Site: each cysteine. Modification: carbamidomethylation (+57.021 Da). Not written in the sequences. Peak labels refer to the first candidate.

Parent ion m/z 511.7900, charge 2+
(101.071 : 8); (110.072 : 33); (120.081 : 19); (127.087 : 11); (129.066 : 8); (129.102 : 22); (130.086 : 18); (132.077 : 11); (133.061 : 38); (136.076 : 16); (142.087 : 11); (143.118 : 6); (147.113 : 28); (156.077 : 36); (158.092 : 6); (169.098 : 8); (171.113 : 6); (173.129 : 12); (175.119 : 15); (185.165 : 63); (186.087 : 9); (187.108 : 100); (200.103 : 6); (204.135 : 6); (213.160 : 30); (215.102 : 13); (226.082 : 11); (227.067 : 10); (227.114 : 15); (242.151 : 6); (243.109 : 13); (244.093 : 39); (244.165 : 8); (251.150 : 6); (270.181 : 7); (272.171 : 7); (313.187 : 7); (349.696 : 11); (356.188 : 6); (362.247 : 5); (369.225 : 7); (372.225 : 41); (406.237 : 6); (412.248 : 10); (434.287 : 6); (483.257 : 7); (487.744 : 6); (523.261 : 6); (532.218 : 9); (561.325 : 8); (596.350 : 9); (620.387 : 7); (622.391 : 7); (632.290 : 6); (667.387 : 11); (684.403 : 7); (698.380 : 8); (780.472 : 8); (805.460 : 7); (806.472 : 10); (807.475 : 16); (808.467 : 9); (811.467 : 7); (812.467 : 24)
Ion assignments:
* 175.12 = y1
* 272.17 = y2
* 369.23 = y3
* 596.35 = y6
* 667.39 = y7
* 780.47 = y8
* 243.11 = b2
* 356.19 = b3
* 158.09 = y1-NH3
* 226.08 = b2-NH3
* 523.26 = b6-H2O
* 101.07 = imm(Q)
Peptide: NQLAGGLPPR
Confidence in the match: 0.90
Modifications: none
Formula: C44H75N15O13
Theoretical neutral mass: 1021.5669 Da
Backbone bonds with an ion: 6 of 9

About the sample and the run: Species sampled: Chlamydomonas reinhardtii. Recorded for this sample: strain: 21gr (CC-1690, mt+); genotype: wild type; material: cilia. Cleavage enzyme: trypsin. Instrument used: Q Exactive HF. Fragmentation used: HCD.